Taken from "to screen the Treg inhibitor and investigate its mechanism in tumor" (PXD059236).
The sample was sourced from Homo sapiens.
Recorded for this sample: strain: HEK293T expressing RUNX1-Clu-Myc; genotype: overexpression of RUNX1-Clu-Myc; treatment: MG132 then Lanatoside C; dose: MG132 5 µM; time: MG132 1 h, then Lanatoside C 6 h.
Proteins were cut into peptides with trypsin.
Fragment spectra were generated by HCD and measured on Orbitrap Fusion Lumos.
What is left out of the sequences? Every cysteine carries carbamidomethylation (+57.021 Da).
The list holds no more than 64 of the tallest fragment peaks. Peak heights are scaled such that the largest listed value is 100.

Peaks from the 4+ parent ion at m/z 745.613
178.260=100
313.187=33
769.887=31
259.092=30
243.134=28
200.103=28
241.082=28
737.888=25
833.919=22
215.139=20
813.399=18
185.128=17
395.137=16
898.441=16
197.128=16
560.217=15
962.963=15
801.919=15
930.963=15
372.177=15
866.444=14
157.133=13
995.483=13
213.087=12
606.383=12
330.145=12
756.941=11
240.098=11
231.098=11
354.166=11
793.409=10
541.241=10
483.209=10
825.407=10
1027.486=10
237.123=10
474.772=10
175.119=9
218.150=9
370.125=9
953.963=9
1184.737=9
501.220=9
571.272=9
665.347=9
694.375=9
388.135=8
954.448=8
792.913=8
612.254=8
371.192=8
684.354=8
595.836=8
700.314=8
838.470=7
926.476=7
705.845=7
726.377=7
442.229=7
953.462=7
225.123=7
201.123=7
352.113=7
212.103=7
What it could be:
1. IAQLEEELEEEQSNM(ox)ELLNDRFRK - 0.99
PTMs: oxidation on M15 | Molecular formula: C125H203N35O47S | Intensity explained: 45% | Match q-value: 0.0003 | Protein: Myosin-10 (MYH10, P35580)
Ion assignments:
157.133  a2
185.128  b2
313.187  b3
354.166  internal LEE-H2O
370.125  internal EEE-H2O
371.192  internal QLE
372.177  internal LEE
388.135  internal EEE
442.229  internal AQLE
474.772  y7^2
501.220  internal LEEE
595.836  y9^2
606.383  y4
684.354  b6
694.375  y11-CH4SO^2
726.377  y11^2
737.888  y12-CH4SO^2
769.887  y12^2
801.919  y13-CH4SO^2
813.399  b7
825.407  y13-NH3^2
833.919  y13^2
866.444  y14-CH4SO^2
898.441  y14^2
926.476  b8
930.963  y15-CH4SO^2
953.963  y15-H2O^2
954.448  y15-NH3^2
962.963  y15^2
995.483  y16-CH4SO^2
1027.486  y16^2